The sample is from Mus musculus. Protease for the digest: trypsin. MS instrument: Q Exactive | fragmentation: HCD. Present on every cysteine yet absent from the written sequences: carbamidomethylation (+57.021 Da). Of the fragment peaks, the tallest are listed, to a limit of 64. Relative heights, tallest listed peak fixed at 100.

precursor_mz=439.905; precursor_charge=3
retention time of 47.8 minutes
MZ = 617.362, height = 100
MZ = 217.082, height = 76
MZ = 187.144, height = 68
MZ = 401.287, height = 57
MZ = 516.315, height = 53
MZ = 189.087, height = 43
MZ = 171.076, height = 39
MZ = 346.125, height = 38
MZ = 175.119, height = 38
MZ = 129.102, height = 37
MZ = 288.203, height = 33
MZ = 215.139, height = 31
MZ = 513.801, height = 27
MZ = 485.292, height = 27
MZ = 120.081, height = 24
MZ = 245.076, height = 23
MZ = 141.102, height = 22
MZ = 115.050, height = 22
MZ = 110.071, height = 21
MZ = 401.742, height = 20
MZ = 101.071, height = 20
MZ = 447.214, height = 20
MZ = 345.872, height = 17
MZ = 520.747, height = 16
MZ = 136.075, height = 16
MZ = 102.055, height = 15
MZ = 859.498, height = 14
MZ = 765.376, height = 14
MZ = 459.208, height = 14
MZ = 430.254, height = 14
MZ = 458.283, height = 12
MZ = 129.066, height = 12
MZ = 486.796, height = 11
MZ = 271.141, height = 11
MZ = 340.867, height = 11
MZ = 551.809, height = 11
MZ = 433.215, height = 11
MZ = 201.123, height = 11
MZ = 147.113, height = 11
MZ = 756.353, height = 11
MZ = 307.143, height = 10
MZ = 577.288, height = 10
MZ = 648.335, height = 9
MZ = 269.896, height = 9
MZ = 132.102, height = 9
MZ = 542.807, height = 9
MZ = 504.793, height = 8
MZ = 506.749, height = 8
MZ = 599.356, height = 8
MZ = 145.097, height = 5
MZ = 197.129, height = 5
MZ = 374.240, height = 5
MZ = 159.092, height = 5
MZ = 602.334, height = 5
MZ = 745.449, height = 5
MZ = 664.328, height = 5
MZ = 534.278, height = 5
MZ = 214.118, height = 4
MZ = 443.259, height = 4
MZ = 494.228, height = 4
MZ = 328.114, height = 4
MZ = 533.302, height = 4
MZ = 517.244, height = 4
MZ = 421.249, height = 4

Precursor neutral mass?
(m/z − 1.00728) × 3 = 1316.693 Da.

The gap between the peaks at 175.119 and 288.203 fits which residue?
The peaks are 113.084 apart, matching leucine or isoleucine (L/I) with residue mass 113.084.

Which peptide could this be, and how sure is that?
  TDELK(+114.04)TDLLR, high, 99%

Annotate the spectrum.
102.055 is E immonium | 175.119 is y1+ | 189.087 is a2+ | 217.082 is b2+ | 245.076 is internal-DE | 288.203 is y2+ | 328.114 is b3-H2O+ | 346.125 is b3+ | 401.287 is y3+ | 421.249 is y6-H2O++ | 430.254 is y6++ | 459.208 is b4+ | 486.796 is y7++ | 506.749 is b8-H2O++ | 516.315 is y4+ | 542.807 is y8-NH3++ | 599.356 is y5-H2O+ | 617.362 is y5+ | 859.498 is y6+

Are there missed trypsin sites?
No, none.

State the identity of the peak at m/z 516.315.
The ion y4+ gives the peak at m/z 516.315; it corresponds to the last 4 residues (DLLR), charge 1+.

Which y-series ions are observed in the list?
y1, y2, y3, y4, y5, y6 and y7.